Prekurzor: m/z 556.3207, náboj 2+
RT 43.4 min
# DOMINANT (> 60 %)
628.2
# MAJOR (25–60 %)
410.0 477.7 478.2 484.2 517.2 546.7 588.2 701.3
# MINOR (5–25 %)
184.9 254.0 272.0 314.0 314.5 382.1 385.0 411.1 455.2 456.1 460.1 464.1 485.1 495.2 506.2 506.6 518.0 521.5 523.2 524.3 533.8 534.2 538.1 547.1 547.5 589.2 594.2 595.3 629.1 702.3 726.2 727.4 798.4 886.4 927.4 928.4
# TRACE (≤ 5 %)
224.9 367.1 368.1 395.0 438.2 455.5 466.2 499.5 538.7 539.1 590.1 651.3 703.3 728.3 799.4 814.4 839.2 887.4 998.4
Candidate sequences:
1. LAEAVPEIAAK [99%]
PTMs: none | Theoretical neutral mass: 1110.6285 Da | Error: -1.5 ppm | Intensity explained: 37% | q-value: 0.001
What each peak is: 628.2 -> y6; 484.2 -> b5; 547.1 -> precursor-H2O++; 727.4 -> y7; 927.4 -> y9; 385.0 -> b4; 629.1 -> y6 iso1; 798.4 -> y8; 464.1 -> y9++; 485.1 -> b5 iso1; 928.4 -> y9 iso1; 272.0 -> y3-NH3; 314.0 -> b3; 367.1 -> b4-H2O; 466.2 -> b5-H2O; 998.4 -> y10; 728.3 -> y7 iso1; 799.4 -> y8 iso1

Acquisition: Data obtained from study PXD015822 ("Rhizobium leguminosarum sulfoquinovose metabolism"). Species of origin: Rhizobium cf. leguminosarum. Protease: trypsin. Mass spectrometer: LTQ Orbitrap Elite. Fragmentation method: CID. The fragment scans are low resolution (about ±0.5 m/z).